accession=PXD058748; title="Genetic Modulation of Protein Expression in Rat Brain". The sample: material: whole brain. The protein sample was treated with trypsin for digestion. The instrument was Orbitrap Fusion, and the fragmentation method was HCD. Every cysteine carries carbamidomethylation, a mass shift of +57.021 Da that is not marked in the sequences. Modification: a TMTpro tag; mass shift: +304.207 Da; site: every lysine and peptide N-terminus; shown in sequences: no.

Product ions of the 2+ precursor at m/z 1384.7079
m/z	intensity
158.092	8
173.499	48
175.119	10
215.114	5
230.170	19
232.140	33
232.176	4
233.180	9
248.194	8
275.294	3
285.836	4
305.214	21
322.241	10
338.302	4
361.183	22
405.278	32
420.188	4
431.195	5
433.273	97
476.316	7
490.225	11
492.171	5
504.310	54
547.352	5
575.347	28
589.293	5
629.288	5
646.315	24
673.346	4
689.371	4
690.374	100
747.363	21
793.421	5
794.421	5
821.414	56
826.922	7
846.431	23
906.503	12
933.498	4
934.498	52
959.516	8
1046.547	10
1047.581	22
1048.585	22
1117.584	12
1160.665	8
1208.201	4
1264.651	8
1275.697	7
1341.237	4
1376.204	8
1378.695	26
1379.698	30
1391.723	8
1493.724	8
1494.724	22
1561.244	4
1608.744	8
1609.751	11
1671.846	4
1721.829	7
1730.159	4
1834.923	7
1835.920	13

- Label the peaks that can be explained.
  690.374: b4
433.273: b1
821.414: b5
504.310: b2
934.498: b6
232.140: y2
405.278: a1
1379.698: y13 iso1
575.347: b3
1378.695: y13
646.315: y6
846.431: y8
1048.585: b7 iso1
1047.581: b7
361.183: y3
747.363: y7
305.214: whole tag
1835.920: y17 iso1
906.503: a6
1117.584: y11
490.225: y4
1609.751: y15 iso1
1046.547: y10
175.119: y1
1493.724: y14
1376.204: precursor-NH3++
1608.744: y15
158.092: y1-NH3
1264.651: y12
1160.665: b8
959.516: y9
1275.697: b9
1721.829: y16
476.316: a2
1834.923: y17
492.171: internal-DDNF
547.352: a3
589.293: y5
215.114: y2-NH3
793.421: a5
431.195: internal-ADMI
629.288: y6-NH3
673.346: b4-NH3
420.188: internal-NFAS

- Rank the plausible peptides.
  QAADMILLDDNFASIVTGVEEGR, near certain, 99%

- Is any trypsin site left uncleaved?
  No missed cleavages.

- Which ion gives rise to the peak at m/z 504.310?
  m/z 504.310: b2, the first 2 residues (QA), charge 1+.

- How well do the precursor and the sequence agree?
  The error is -0.4 ppm relative to the theoretical m/z of 1384.7084.